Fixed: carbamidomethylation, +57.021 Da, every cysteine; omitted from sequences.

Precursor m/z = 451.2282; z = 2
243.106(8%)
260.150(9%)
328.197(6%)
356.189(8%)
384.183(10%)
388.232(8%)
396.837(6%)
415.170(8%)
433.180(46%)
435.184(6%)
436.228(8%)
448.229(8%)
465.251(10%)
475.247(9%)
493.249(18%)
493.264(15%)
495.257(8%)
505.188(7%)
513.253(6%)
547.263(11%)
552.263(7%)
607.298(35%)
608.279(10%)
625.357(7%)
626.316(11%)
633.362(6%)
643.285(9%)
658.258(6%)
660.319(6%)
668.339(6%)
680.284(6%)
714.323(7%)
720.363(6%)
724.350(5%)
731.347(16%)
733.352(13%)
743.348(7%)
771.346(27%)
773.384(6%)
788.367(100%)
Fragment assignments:
mz,ion
433.18,y3 +HNY
660.32,y5 +NI
731.35,y6 +A
788.37,y7 +G
356.19,b4
415.17,y3-18
643.29,y5-17
714.32,y6-17
771.35,y7-17
328.20,a4
243.11,internal GAN
436.23,internal ANIH
What it could be:
1. IGANIHNY: near certain
Elemental formula: C40H60N12O12; Calculated mass: 900.4454 Da; Matched intensity: 49%; Bond coverage: 5 of 7; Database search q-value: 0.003; Species: Flavobacterium johnsoniae; Measured neutral mass: 900.442 Da; Termini: one end was not made by the enzyme; Order not fixed by the main ion series: H6-Y8

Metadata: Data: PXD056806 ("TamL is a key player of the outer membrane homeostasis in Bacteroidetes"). Source organism: Flavobacterium johnsoniae. Conditions of this sample: medium: CYE medium. Enzyme: trypsin. Note that the instrument was timsTOF Pro.